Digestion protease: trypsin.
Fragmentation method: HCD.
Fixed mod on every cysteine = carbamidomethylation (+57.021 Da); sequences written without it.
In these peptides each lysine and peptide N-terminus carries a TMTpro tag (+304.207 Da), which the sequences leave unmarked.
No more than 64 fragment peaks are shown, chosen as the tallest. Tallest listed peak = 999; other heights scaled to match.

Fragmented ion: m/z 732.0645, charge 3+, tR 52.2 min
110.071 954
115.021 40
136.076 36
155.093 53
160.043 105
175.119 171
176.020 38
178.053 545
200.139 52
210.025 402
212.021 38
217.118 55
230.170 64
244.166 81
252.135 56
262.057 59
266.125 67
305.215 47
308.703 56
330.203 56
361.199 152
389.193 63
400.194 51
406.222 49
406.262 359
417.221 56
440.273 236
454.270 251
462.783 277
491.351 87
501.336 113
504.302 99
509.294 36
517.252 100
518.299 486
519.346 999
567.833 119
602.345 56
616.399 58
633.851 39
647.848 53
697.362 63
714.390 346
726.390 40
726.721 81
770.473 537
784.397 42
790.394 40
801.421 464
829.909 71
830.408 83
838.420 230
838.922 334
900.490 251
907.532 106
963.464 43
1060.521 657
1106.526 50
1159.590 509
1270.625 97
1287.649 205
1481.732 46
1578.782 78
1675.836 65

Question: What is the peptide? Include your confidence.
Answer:
1) TIPPGHQVCVSPTVNQR [99%]

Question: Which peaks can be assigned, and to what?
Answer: 519.346 is b2; 110.071 is imm. H; 1060.521 is y9; 770.473 is b5; 1159.590 is y10; 518.299 is b7²⁺; 801.421 is y7; 406.262 is b1; 714.390 is y6; 838.922 is y15²⁺ 13C; 454.270 is b6²⁺; 900.490 is y8; 838.420 is y15²⁺; 1287.649 is y11; 175.119 is y1; 567.833 is b8²⁺; 501.336 is b2-H2O; 907.532 is b6; 517.252 is int PPGHQ; 1270.625 is y11-NH3; 491.351 is a2; 830.408 is y15-NH3²⁺ 13C; 726.721 is precursor-NH3³⁺ 13C; 1578.782 is y14; 829.909 is y15-NH3²⁺; 266.125 is int HQ; 1675.836 is y15; 389.193 is int PPGH; 697.362 is y6-NH3; 616.399 is b3; 417.221 is y3; 252.135 is int PPG; 647.848 is b9²⁺; 400.194 is y3-NH3; 305.215 is intact tag; 1481.732 is y13; 784.397 is y7-NH3; 726.390 is precursor-NH3³⁺; 509.294 is b7-H2O²⁺

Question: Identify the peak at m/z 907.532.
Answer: It is b6 at m/z 907.532: the first 6 residues (TIPPGH), charge 1+.

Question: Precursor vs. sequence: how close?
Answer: The error is +3.1 ppm relative to the theoretical m/z of 732.0622.